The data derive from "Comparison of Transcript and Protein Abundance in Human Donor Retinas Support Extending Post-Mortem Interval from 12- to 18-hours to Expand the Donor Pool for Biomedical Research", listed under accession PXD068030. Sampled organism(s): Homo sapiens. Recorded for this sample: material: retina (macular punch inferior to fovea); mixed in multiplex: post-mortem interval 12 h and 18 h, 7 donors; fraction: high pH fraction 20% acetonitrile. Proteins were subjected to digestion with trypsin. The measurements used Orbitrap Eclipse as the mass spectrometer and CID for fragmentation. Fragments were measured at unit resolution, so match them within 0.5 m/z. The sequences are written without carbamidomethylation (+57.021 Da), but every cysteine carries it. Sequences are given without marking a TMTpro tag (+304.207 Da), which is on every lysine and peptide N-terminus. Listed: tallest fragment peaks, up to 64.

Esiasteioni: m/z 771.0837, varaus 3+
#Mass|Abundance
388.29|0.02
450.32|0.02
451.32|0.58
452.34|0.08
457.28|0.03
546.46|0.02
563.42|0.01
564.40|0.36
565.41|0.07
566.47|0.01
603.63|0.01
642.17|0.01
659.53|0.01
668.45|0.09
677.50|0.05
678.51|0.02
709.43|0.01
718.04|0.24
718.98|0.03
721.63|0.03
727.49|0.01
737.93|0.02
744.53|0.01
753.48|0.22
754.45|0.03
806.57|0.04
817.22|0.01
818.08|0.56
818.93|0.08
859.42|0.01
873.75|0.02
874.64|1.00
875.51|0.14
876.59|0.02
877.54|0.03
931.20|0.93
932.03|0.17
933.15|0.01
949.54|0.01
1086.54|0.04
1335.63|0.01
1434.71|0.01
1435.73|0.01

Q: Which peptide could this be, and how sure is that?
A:
1) EAWEEEQEVAELLK (99%)

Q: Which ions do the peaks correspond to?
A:
y1	451.32
y2	564.40
y3	677.50
y4	806.57
y5	877.54
b8	1335.63
b8^2	668.45
b9	1434.71
b9^2	718.04
b10^2	753.48
b11^2	818.08
b12^2	874.64
b13^2	931.20
y2-18	546.46
y1 isotope	452.34
y2 isotope	565.41
y3 isotope	678.51
b9 isotope	1435.73

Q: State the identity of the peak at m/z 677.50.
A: The peak at m/z 677.50 is y3: the last 3 residues (LLK), charge 1+.

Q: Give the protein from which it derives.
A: Tyrosine-protein kinase BAZ1B (BAZ1B, Q9UIG0), residues 64 to 77.